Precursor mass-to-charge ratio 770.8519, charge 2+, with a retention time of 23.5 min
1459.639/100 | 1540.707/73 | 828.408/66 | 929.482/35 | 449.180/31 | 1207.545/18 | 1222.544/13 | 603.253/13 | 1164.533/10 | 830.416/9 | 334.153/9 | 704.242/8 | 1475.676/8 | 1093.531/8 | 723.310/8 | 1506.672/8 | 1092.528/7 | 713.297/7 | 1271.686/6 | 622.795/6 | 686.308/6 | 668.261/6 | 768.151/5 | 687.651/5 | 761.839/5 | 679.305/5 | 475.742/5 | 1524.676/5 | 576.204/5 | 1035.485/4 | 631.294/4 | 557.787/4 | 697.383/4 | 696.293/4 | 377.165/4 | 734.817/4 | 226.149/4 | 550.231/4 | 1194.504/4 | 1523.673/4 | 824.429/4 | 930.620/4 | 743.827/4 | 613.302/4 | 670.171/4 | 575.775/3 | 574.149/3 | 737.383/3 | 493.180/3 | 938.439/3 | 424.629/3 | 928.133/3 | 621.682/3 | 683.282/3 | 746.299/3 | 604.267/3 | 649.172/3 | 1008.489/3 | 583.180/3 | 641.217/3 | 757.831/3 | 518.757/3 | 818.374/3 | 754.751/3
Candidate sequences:
* FWDYTPKPEPSSS (secure, 99%)
Elemental formula: C72H97N15O23 | Mass error: +0.7 ppm | Explained intensity: 43% | Cleavages seen: 7 of 12 | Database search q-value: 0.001 | Source protein: Apolipoprotein C-III (APOC3, P27917) | Organism: Sus scrofa | Neutral mass: 1539.689 Da
Matched peaks:
1459.639/100 <unassigned> | 1540.707/73 <precursor> | 828.408/66 <y8> | 929.482/35 <unassigned> | 449.180/31 <b3> | 1207.545/18 <y11> | 1222.544/13 <unassigned> | 603.253/13 <y6> | 1164.533/10 <b9> | 830.416/9 <unassigned> | 334.153/9 <b2> | 704.242/8 <unassigned> | 1475.676/8 <unassigned> | 1093.531/8 <y10 isotope> | 723.310/8 <unassigned> | 1506.672/8 <unassigned> | 1092.528/7 <y10> | 713.297/7 <b5> | 1271.686/6 <unassigned> | 622.795/6 <unassigned> | 686.308/6 <unassigned> | 668.261/6 <unassigned> | 768.151/5 <unassigned> | 687.651/5 <unassigned> | 761.839/5 <precursor-H2O++> | 679.305/5 <unassigned> | 475.742/5 <unassigned> | 1524.676/5 <unassigned> | 576.204/5 <unassigned> | 1035.485/4 <b8> | 631.294/4 <b10++> | 557.787/4 <unassigned> | 697.383/4 <unassigned> | 696.293/4 <unassigned> | 377.165/4 <y4> | 734.817/4 <unassigned> | 226.149/4 <unassigned> | 550.231/4 <unassigned> | 1194.504/4 <unassigned> | 1523.673/4 <unassigned> | 824.429/4 <unassigned> | 930.620/4 <unassigned> | 743.827/4 <unassigned> | 613.302/4 <unassigned> | 670.171/4 <unassigned> | 575.775/3 <unassigned> | 574.149/3 <unassigned> | 737.383/3 <unassigned> | 493.180/3 <unassigned> | 938.439/3 <b7> | 424.629/3 <unassigned> | 928.133/3 <unassigned> | 621.682/3 <unassigned> | 683.282/3 <unassigned> | 746.299/3 <unassigned> | 604.267/3 <y11++> | 649.172/3 <unassigned> | 1008.489/3 <unassigned> | 583.180/3 <unassigned> | 641.217/3 <unassigned> | 757.831/3 <unassigned> | 518.757/3 <unassigned> | 818.374/3 <unassigned> | 754.751/3 <unassigned>

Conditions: The sample derives from Sus scrofa domesticus. The sample: material: wound fluid from dressing; time: 24 hours post infection (day 1); extract: endogenous peptides (30 kDa filtrate). Proteins were subjected to digestion with trypsin. The instrument in this experiment was timsTOF HT.